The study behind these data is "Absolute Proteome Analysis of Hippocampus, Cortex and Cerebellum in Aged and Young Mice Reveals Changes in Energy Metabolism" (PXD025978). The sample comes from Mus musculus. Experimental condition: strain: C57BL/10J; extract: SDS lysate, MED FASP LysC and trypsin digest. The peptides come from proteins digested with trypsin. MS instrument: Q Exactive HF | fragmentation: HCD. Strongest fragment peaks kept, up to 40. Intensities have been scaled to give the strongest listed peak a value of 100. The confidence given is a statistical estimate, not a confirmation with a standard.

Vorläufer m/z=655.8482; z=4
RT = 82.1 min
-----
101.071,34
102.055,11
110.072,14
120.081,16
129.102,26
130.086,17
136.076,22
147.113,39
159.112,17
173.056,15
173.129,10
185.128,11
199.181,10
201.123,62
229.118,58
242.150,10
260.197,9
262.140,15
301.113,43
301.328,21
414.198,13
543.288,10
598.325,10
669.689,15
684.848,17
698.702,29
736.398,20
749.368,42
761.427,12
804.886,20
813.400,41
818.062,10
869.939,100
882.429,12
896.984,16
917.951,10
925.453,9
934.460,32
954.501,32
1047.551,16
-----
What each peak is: 147.113 -> y(1) +K; 260.197 -> y(2) +L; 761.427 -> y(14)^2+; 896.984 -> y(17)^2+ +GVD; 598.325 -> y(17)^3+; 954.501 -> y(18)^2+ +N[Deamidated]; 669.689 -> y(19)^3+ +V; 1047.551 -> y(20)^2+ +S; 698.702 -> y(20)^3+; 736.398 -> y(21)^3+ +L; 173.056 -> b(2) +GD; 301.113 -> b(3) +Q; 414.198 -> b(4) +I; 129.102 -> y(1)-18; 130.086 -> y(1)-17; 101.071 -> imm(Q); 102.055 -> imm(E); 110.072 -> imm(H)
ID: GDQILSVN[Deamidated]GVDLRNASHEQAAIALK (prob. 90%)
Chemical formula: C111H186N34O39; Calculated mass: 2619.3616 Da; Error: +0.8 ppm; Intensity explained: 40%; Cleavages seen: 10 of 24; Source protein: Disks large homolog 4 (Dlg4, Q62108); Neutral mass: 2619.364 Da; Order taken from the database: G1-D2, G9-D11, L12-A23